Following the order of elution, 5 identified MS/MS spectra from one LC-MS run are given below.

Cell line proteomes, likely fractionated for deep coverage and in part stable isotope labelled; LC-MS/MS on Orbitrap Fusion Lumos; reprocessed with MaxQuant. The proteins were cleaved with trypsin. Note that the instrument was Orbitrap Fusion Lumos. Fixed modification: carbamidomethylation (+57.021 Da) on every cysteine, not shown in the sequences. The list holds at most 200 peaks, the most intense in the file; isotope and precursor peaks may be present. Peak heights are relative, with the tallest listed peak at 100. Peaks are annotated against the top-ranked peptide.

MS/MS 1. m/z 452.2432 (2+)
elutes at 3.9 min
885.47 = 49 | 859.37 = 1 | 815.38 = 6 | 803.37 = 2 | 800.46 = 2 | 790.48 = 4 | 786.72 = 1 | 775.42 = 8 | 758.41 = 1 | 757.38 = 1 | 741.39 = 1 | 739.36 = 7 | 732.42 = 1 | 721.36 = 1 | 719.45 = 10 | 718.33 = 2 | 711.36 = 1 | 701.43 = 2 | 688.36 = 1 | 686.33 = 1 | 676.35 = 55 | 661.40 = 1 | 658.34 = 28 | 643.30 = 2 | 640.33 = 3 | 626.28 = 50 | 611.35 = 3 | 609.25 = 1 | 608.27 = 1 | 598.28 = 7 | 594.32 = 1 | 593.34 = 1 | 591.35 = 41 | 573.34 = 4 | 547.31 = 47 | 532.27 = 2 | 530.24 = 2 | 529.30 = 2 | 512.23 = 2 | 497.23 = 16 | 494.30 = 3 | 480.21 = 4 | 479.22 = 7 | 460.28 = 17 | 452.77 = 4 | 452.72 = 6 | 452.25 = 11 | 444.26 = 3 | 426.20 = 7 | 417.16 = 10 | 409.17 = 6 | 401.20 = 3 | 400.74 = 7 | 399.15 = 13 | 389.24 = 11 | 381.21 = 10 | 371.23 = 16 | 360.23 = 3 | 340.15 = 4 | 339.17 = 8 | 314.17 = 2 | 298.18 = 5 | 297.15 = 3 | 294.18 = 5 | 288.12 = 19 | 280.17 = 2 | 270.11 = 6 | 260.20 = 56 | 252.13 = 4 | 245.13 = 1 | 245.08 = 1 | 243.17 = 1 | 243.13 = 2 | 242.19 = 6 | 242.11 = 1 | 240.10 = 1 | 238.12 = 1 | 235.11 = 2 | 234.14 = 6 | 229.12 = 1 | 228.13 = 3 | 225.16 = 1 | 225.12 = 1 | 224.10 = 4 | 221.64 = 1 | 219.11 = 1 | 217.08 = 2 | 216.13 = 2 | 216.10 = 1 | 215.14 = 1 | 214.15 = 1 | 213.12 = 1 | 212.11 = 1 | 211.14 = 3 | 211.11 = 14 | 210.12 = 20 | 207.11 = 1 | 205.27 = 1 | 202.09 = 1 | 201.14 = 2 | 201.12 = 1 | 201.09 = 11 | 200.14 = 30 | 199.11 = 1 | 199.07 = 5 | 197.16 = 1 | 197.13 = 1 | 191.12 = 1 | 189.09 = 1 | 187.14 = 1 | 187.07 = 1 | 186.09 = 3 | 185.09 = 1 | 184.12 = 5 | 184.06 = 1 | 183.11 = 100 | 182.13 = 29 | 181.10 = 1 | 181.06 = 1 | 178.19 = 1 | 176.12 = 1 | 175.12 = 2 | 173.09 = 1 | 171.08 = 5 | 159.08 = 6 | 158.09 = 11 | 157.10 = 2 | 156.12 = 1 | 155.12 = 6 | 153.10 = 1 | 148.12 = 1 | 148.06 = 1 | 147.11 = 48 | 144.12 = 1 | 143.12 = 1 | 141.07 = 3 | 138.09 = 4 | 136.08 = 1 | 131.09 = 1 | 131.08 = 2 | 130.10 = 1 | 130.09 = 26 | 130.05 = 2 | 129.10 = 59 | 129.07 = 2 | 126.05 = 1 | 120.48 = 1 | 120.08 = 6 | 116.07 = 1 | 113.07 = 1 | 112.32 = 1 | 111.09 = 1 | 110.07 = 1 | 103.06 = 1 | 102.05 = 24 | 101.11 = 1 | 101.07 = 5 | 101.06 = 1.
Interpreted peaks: 147.11 y_1, 260.20 y_2, 389.24 y_3, 460.28 y_4, 547.31 y_5, 676.35 y_6, 775.42 y_7, 228.13 b_2, 757.38 b_7, 129.10 y_1-H2O, 130.09 y_1-NH3, 242.19 y_2-H2O, 243.17 y_2-NH3, 371.23 y_3-H2O, 221.64 y_4-H2O++, 529.30 y_5-H2O, 658.34 y_6-H2O, 210.12 b_2-H2O, 211.11 b_2-NH3, 339.17 b_3-H2O, 340.15 b_3-NH3, 426.20 b_4-H2O, 497.23 b_5-H2O, 626.28 b_6-H2O, 739.36 b_7-H2O, 101.07 a_1, 200.14 a_2, 131.08 internal SA-CO, 141.07 internal SA-H2O, 159.08 internal SA, 173.09 internal AE-CO, 189.09 internal ES-CO, 199.07 internal ES-H2O, 201.09 internal AE, 201.12 internal VE-CO, 215.14 internal EL-CO, 217.08 internal ES, 225.12 internal EL-H2O, 229.12 internal VE, 243.13 internal EL, 270.11 internal ESA-H2O, 288.12 internal ESA, 314.17 internal AEL, 401.20 internal SAEL, 417.16 internal ESAE, 101.11 immonium K, 102.05 immonium E, 103.06 immonium E isotope, 130.10 y_1-H2O isotope, 131.09 y_1-NH3 isotope, 148.12 y_1 isotope, 201.14 a_2 isotope, 202.09 internal AE isotope, 212.11 b_2-NH3 isotope
Plausible peptides: {"QVESAELK": 0.99}

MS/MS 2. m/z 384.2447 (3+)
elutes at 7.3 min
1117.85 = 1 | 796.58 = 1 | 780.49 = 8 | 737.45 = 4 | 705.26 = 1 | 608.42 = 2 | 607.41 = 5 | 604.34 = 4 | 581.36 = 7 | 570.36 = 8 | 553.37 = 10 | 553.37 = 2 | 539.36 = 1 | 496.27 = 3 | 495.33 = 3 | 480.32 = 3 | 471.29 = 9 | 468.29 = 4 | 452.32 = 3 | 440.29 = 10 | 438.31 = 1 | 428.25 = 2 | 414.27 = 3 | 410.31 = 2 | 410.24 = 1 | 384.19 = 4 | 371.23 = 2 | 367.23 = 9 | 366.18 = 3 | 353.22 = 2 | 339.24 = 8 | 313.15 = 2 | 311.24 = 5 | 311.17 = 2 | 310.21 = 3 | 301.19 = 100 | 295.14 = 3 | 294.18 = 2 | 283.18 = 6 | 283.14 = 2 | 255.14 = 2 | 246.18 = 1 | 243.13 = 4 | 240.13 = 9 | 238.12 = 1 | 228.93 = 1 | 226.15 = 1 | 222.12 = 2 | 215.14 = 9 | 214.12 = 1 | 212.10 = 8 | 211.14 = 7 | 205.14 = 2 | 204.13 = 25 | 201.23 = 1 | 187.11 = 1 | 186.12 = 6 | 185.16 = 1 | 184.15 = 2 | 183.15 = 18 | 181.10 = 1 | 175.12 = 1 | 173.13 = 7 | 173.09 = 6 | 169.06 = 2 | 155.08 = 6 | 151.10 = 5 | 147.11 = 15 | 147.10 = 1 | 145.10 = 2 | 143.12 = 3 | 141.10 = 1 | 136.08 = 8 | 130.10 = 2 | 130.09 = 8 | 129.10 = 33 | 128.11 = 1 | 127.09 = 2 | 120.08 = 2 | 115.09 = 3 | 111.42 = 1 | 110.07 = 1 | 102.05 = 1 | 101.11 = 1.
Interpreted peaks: 147.11 y_1, 204.13 y_2, 301.19 y_3, 151.10 y_3++, 414.27 y_4, 471.29 y_5, 570.36 y_6, 780.49 y_8, 243.13 b_2, 371.23 b_3, 468.29 b_4, 581.36 b_5, 737.45 b_7, 129.10 y_1-H2O, 130.09 y_1-NH3, 186.12 y_2-H2O, 187.11 y_2-NH3, 283.18 y_3-H2O, 353.22 b_3-H2O, 215.14 a_2, 440.29 a_4, 553.37 a_5, 127.09 internal PG-CO, 155.08 internal PG, 183.15 internal PI-CO, 211.14 internal PI, 226.15 internal KP, 310.21 internal PIV, 339.24 internal KPI, 367.23 internal PIVG, 438.31 internal KPIV, 480.32 internal PIVGI, 101.11 immonium K, 102.05 immonium E, 130.10 y_1-H2O isotope, 184.15 internal PI-CO isotope, 205.14 y_2 isotope
Plausible peptides: {"LEKPIVGIPGK": 0.99}

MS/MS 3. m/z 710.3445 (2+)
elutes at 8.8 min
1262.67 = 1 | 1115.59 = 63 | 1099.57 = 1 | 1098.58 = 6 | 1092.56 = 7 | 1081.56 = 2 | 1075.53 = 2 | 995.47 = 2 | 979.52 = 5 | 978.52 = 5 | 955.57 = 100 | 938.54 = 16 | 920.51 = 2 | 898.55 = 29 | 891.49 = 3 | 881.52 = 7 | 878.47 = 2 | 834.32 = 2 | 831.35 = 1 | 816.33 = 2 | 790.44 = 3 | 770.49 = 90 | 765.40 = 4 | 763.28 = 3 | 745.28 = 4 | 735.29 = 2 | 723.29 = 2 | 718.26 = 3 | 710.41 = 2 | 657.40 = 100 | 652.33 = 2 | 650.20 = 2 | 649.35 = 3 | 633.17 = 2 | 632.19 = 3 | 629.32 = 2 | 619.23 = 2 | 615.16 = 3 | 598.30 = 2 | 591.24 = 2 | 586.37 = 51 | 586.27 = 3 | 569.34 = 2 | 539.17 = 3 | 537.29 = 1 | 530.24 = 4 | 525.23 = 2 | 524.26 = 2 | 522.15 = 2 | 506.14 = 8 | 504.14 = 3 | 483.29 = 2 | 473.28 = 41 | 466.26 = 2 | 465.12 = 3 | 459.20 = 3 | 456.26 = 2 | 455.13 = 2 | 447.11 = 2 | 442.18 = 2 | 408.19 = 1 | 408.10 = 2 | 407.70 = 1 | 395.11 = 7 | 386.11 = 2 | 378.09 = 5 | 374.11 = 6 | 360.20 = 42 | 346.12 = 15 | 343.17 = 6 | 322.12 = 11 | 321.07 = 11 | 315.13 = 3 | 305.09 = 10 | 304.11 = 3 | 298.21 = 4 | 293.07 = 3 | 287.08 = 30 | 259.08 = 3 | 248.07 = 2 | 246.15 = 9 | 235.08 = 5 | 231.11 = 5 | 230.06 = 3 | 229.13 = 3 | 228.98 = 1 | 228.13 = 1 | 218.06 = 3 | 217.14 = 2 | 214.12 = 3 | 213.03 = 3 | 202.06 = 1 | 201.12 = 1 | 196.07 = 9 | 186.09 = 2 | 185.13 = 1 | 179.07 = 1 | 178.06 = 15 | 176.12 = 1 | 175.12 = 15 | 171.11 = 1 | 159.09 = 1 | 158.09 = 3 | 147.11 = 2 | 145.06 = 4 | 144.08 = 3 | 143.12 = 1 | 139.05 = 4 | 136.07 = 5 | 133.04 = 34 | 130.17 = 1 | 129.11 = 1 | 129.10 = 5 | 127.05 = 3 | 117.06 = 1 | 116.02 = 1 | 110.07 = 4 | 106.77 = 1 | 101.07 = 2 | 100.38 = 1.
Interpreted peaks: 175.12 y_1, 246.15 y_2, 360.20 y_3, 473.28 y_4, 586.37 y_5, 657.40 y_6, 770.49 y_7, 898.55 y_8, 955.57 y_9, 1115.59 y_10, 145.06 b_2, 305.09 b_3, 465.12 b_4, 522.15 b_5, 650.20 b_6, 763.28 b_7, 834.32 b_8, 158.09 y_1-NH3, 229.13 y_2-NH3, 343.17 y_3-NH3, 456.26 y_4-NH3, 569.34 y_5-NH3, 881.52 y_8-NH3, 938.54 y_9-NH3, 127.05 b_2-H2O, 287.08 b_3-H2O, 447.11 b_4-H2O, 504.14 b_5-H2O, 632.19 b_6-H2O, 633.17 b_6-NH3, 745.28 b_7-H2O, 117.06 a_2, 735.29 a_7, 185.13 internal LA, 186.09 internal GQ, 218.06 internal CG, 228.13 internal IN, 230.06 internal SC-H2O, 248.07 internal SC, 293.07 internal CC-CO, 321.07 internal CC, 346.12 internal CGQ, 378.09 internal CCG, 408.10 internal SCC, 459.20 internal CGQL, 506.14 internal CCGQ, 101.07 immonium Q, 133.04 immonium C(cam), 176.12 y_1 isotope
Plausible peptides: {"GSCCGQLALINAR": 0.99}

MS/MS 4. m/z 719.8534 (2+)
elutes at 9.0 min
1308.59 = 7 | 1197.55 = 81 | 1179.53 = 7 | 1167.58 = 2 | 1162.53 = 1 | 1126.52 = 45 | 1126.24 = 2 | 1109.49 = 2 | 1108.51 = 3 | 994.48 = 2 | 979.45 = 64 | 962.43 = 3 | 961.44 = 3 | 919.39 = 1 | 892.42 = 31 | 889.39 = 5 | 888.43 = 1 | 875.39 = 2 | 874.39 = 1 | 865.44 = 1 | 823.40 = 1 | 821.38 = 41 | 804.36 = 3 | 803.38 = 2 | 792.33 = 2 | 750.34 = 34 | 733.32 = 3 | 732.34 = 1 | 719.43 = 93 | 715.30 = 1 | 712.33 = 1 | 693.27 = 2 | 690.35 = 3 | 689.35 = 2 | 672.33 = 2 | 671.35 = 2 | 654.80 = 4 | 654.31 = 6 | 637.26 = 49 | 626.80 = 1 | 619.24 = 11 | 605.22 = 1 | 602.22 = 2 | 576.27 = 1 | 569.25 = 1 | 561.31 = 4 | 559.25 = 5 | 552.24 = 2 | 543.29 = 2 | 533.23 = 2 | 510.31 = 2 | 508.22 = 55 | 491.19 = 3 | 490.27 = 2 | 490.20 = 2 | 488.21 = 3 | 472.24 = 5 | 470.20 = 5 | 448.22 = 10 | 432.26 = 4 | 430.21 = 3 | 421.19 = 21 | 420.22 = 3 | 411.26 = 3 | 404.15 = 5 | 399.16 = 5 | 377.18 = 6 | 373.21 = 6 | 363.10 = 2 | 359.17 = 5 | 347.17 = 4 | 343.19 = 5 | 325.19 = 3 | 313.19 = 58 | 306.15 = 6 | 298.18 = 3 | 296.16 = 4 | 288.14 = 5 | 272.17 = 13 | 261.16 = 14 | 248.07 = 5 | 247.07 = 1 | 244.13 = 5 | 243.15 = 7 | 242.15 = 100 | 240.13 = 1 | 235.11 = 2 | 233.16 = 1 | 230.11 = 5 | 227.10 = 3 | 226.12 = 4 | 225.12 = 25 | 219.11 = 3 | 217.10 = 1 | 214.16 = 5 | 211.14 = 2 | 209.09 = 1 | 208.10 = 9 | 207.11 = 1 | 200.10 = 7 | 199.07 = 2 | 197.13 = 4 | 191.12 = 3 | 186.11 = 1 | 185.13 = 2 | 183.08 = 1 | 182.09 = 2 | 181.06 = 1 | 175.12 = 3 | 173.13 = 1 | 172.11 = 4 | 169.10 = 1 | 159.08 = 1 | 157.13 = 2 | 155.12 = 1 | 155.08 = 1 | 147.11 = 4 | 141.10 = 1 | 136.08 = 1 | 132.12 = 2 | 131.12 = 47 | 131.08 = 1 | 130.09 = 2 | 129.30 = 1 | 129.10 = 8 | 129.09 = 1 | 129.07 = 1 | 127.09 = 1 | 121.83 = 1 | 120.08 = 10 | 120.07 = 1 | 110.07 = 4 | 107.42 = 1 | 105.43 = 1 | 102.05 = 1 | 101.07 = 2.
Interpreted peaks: 147.11 y_1, 261.16 y_2, 421.19 y_3, 508.22 y_4, 637.26 y_5, 750.34 y_6, 821.38 y_7, 892.42 y_8, 979.45 y_9, 1126.52 y_10, 1197.55 y_11, 242.15 b_2, 313.19 b_3, 689.35 b_7, 129.10 y_1-H2O, 130.09 y_1-NH3, 244.13 y_2-NH3, 404.15 y_3-NH3, 490.20 y_4-H2O, 491.19 y_4-NH3, 732.34 y_6-H2O, 733.32 y_6-NH3, 804.36 y_7-NH3, 875.39 y_8-NH3, 961.44 y_9-H2O, 962.43 y_9-NH3, 1108.51 y_10-H2O, 1109.49 y_10-NH3, 1308.59 y_12-NH3, 654.31 y_12-H2O++, 225.12 b_2-NH3, 296.16 b_3-NH3, 671.35 b_7-H2O, 672.33 b_7-NH3, 214.16 a_2, 131.08 internal SA-CO, 157.13 internal AI-CO, 159.08 internal SA, 172.11 internal QA-CO, 185.13 internal AI, 191.12 internal AF-CO, 200.10 internal QA, 207.11 internal FS-CO, 217.10 internal FS-H2O, 219.11 internal AF, 230.11 internal SAA, 235.11 internal FS, 248.07 internal SC, 288.14 internal AFS-H2O, 306.15 internal AFS, 343.19 internal SAAI, 347.17 internal QAF, 377.18 internal AFSA, 101.07 immonium Q, 102.05 immonium E, 120.08 immonium F, 243.15 b_2 isotope
Plausible peptides: {"LQAFSAAIESCNK": 0.99}

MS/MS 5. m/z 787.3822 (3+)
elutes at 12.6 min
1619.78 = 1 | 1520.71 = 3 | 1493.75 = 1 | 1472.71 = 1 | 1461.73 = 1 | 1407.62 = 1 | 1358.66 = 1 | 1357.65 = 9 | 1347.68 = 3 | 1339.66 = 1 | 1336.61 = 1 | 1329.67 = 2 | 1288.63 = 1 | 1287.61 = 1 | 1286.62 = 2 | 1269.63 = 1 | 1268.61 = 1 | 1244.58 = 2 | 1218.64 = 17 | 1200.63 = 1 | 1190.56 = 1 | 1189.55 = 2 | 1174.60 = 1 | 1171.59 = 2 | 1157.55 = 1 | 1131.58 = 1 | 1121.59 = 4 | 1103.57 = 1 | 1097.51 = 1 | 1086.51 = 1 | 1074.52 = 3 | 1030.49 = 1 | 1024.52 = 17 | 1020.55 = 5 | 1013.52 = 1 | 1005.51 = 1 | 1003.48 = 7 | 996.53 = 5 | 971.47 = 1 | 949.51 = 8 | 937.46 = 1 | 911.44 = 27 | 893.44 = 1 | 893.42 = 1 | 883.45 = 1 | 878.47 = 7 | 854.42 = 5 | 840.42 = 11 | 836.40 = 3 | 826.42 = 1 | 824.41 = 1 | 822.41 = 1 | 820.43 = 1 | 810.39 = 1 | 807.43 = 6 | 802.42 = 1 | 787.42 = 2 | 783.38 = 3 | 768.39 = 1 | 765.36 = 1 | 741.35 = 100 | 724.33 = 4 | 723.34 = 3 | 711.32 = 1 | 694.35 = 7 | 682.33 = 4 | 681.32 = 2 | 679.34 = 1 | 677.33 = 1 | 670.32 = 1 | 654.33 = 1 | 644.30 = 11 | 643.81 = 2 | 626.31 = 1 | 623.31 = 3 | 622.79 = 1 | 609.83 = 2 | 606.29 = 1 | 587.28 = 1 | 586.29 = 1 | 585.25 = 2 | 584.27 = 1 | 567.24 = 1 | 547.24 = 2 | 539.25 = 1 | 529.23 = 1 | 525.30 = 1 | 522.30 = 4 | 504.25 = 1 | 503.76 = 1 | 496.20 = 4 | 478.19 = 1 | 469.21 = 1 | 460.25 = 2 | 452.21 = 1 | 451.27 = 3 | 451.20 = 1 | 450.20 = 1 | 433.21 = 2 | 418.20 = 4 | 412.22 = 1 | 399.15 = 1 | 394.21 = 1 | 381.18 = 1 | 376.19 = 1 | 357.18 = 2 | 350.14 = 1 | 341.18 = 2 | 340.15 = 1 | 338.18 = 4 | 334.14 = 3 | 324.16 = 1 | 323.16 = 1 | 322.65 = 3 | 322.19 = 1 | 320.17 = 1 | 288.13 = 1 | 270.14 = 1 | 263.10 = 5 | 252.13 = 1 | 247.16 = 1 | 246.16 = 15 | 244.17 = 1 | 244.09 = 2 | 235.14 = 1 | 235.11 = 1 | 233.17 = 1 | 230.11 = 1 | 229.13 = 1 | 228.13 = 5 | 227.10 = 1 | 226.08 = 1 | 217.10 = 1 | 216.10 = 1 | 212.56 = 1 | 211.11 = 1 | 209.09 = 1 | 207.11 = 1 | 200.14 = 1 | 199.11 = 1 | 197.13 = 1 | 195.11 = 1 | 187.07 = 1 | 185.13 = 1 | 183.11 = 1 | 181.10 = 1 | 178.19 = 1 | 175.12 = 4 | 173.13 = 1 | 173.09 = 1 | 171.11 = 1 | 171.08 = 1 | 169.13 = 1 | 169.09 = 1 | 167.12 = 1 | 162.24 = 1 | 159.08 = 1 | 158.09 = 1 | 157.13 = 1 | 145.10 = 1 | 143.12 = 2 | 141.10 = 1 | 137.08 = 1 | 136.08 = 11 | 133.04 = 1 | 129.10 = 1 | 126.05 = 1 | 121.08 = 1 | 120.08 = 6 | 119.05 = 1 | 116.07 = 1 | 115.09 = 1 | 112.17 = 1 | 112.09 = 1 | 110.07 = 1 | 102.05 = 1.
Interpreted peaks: 175.12 y_1, 246.16 y_2, 181.10 y_3++, 418.20 y_4, 547.24 y_5, 644.30 y_6, 322.65 y_6++, 741.35 y_7, 840.42 y_8, 1003.48 y_9, 1074.52 y_10, 1189.55 y_11, 1336.61 y_12, 338.18 b_3, 451.27 b_4, 522.30 b_5, 682.33 b_6, 783.38 b_7, 854.42 b_8, 911.44 b_9, 1024.52 b_10, 1171.59 b_11, 1286.62 b_12, 643.81 b_12++, 1357.65 b_13, 1520.71 b_14, 1619.78 b_15, 810.39 b_15++, 158.09 y_1-NH3, 229.13 y_2-NH3, 529.23 y_5-H2O, 723.34 y_7-H2O, 724.33 y_7-NH3, 822.41 y_8-H2O, 183.11 b_2-H2O, 320.17 b_3-H2O, 765.36 b_7-H2O, 836.40 b_8-H2O, 893.42 b_9-H2O, 503.76 b_10-H2O++, 1268.61 b_12-H2O, 173.13 a_2, 826.42 a_8, 883.45 a_9, 996.53 a_10, 1329.67 a_13, 143.12 internal GI-CO, 145.10 internal TA-CO, 157.13 internal LA-CO, 159.08 internal DA-CO, 167.12 internal PP-CO, 169.13 internal VP-CO, 171.11 internal GI, 173.09 internal TA, 185.13 internal LA, 187.07 internal DA, 195.11 internal PP, 197.13 internal VP, 199.11 internal PE-CO, 207.11 internal AY-CO, 209.09 internal PE-H2O, 227.10 internal PE, 230.11 internal TAG, 235.11 internal AY, 244.09 internal GDA, 263.10 internal FD, 322.19 internal HLA, 324.16 internal PPE, 334.14 internal FDA, 350.14 internal DAY, 376.19 internal IFD, 381.18 internal PPEG, 399.15 internal PEGD, 433.21 internal GIFD, 496.20 internal PPEGD, 567.24 internal PPEGDA, 102.05 immonium E, 110.07 immonium H, 112.09 immonium R-NH3, 120.08 immonium F, 133.04 immonium C(cam), 136.08 immonium Y, 121.08 immonium F isotope, 137.08 immonium Y isotope, 247.16 y_2 isotope, 1358.66 b_13 isotope
Plausible peptides: {"SIHLACTAGIFDAYVPPEGDAR": 0.99}